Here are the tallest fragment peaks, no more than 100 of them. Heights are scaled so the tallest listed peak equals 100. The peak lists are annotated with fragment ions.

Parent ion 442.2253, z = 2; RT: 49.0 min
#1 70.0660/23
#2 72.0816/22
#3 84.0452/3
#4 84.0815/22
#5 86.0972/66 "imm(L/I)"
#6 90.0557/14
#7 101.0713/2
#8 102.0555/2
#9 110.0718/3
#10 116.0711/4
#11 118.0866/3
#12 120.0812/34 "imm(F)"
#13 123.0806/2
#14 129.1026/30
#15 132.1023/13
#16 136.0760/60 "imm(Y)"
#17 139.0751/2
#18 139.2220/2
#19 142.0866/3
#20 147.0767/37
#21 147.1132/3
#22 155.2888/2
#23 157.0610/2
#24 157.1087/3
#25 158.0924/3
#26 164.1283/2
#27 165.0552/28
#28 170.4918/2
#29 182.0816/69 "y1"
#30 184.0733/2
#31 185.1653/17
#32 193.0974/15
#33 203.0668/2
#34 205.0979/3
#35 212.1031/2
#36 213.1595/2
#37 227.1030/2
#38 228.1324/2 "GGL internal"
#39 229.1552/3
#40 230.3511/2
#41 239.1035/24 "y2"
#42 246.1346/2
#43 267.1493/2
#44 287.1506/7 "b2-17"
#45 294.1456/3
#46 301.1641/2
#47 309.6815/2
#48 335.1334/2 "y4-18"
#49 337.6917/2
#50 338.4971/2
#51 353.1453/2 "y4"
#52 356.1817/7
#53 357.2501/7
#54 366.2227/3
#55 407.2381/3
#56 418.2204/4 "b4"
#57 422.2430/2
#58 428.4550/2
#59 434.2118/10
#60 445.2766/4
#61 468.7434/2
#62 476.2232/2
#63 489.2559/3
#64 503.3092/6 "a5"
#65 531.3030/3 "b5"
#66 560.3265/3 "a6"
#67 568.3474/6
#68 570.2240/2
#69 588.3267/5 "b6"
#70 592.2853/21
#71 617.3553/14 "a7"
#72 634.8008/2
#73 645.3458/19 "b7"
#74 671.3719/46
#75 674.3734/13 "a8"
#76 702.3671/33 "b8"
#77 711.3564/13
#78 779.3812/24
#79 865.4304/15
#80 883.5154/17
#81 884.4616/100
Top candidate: FRGGLGGGY (0.99)
Elemental formula: C40H58N12O11
Share of listed intensity explained: 38%
Cleavages seen: 5 of 8
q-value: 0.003
Neutral mass: 882.436 Da

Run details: The sample was sourced from Homo sapiens. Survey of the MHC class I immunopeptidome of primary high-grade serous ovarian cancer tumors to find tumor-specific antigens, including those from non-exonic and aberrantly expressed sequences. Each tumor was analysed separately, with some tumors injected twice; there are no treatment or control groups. Sample conditions: material: ovarian tumor tissue; clinical group: high-grade serous ovarian carcinoma; extract: MHC class I immunoprecipitated peptides (W6/32). Enzyme field: none; sample not digested. The data come from Q Exactive HF.